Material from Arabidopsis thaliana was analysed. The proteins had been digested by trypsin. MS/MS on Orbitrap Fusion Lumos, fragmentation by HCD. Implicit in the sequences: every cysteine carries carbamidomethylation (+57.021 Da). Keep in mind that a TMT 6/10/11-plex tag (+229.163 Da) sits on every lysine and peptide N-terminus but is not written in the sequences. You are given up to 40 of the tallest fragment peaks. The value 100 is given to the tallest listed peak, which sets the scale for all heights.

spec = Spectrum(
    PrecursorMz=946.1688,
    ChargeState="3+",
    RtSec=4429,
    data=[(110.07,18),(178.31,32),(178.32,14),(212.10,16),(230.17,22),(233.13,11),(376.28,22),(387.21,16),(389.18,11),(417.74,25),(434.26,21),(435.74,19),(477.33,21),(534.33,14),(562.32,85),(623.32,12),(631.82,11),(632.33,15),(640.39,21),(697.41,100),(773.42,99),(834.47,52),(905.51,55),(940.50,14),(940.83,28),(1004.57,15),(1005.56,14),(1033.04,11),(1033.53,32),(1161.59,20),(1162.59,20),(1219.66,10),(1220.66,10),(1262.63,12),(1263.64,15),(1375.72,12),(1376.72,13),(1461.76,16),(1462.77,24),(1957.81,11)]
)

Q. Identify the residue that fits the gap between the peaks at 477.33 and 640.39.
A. They sit 163.06 apart, and that matches tyrosine (Y) (residue mass 163.06).

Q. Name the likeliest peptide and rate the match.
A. GFQPNPYQTLGGGANTVAHGYTK
ID confidence: almost certain

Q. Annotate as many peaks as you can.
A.
ion	m/z
y1	376.28
y2	477.33
y3	640.39
y4	697.41
y5	834.47
y5^2	417.74
y6	905.51
y7	1004.57
y9	1219.66
y13	1461.76
b2	434.26
b3	562.32
b5	773.42
b7	1033.53
b8	1161.59
b9	1262.63
b10	1375.72
a3	534.33
precursor-17^3	940.50
internal-PN	212.10
internal-PYQ	389.18
immonium H	110.07
tag ion	230.17
precursor-17^3+i	940.83
b8+i	1162.59
y9+i	1220.66
b9+i	1263.64
b10+i	1376.72
y13+i	1462.77

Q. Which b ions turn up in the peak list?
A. b2, b3, b5, b7, b8, b9 and b10.

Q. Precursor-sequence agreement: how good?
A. Taking 946.1643 as the calculated m/z, the error equals +4.8 ppm.

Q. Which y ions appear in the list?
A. y1, y2, y3, y4, y5, y6, y7, y9 and y13.